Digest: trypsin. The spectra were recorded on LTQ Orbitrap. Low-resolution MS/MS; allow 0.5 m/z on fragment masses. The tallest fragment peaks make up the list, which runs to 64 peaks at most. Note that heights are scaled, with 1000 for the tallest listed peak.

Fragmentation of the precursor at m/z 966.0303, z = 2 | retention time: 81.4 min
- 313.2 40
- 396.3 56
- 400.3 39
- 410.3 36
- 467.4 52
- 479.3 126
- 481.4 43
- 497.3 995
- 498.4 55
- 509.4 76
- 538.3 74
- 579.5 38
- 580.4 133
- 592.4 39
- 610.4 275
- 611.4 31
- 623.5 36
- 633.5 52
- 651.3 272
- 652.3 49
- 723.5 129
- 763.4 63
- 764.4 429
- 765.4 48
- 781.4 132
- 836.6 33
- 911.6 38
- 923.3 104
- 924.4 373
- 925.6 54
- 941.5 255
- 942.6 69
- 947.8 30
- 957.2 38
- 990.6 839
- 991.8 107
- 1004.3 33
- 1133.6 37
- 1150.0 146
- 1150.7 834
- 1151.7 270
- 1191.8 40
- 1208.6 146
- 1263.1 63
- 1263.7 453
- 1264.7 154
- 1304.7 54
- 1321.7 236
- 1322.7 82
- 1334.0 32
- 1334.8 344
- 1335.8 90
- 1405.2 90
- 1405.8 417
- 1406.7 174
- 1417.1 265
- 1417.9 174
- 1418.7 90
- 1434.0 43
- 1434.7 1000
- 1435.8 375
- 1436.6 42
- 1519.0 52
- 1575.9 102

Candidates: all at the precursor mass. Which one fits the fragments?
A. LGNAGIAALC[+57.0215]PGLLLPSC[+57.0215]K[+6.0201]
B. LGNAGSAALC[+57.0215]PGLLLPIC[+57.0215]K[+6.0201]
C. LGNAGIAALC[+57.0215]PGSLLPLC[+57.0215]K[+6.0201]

A, namely LGNAGIAALC[+57.0215]PGLLLPSC[+57.0215]K[+6.0201]. Matches (b and y ions) = 18 for A, 3 for B and 11 for C.

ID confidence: very high, 99%
Peak identities: 1434.7 is b15, 497.3 is y4, 990.6 is y9, 1150.7 is y10, 1263.7 is y11, 764.4 is b9-NH3, 1405.8 is y13, 1435.8 is b15 13C, 924.4 is b10-NH3, 1334.8 is y12, 610.4 is y5, 651.3 is b8-NH3, 1151.7 is y10 13C, 941.5 is b10, 1321.7 is b14, 1406.7 is y13 13C, 1264.7 is y11 13C, 1208.6 is b13, 580.4 is b7-NH3, 781.4 is b9, 723.5 is y6, 479.3 is y4-H2O, 991.8 is y9 13C, 923.3 is b10-H2O, 1575.9 is y15, 1335.8 is y12 13C, 1322.7 is b14 13C, 509.4 is b6-NH3, 942.6 is b10 13C, 763.4 is b9-H2O, 396.3 is b5-NH3, 1304.7 is b14-NH3, 1519.0 is y14, 652.3 is b8-NH3 13C, 765.4 is b9-NH3 13C, 313.2 is y2, 1191.8 is b13-NH3, 400.3 is y3, 592.4 is y5-H2O, 579.5 is b7-H2O, 957.2 is prec-H2O++, 1133.6 is y10-NH3, 836.6 is y7, 611.4 is y5 13C